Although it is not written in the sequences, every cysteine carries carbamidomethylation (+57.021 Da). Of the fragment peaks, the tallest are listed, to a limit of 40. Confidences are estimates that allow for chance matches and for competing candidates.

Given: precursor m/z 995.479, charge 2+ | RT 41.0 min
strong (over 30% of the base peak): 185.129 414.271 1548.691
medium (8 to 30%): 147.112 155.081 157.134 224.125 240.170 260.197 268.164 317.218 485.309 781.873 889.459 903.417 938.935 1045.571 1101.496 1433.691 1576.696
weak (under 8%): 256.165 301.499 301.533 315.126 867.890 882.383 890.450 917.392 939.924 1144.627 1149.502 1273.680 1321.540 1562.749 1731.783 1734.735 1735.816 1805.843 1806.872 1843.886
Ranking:
1. IAAGDECEVRPFCAPGLK (high)
PTMs: only the fixed ones
Formula: C85H136N24O27S2
Backbone bonds with an ion: 14 of 17
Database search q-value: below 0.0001
Protein match: ABC transporter substrate-binding protein (OGH68_20480, A0ABY6IBM7)
Species: Streptomyces peucetius
Fragment matches:
ion	m/z
y4	414.271
b2	185.129
a14	1548.691
internal PGL	268.164
b14	1576.696
internal PG	155.081
y16++	903.417
y9	1045.571
b10	1101.496
y8	889.459
a2	157.134
y5	485.309
y13++	781.873
y1	147.112
y2	260.197
y12	1433.691
y3	317.218
y17++	938.935
y10	1144.627
y15++	867.890
b3	256.165
y16	1805.843
y13	1562.749
y11	1273.680

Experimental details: The sample was sourced from Streptomyces peucetius subsp. caesius. Enzyme used for proteolysis: trypsin. MS2 spectra: HCD, acquired on Q Exactive HF.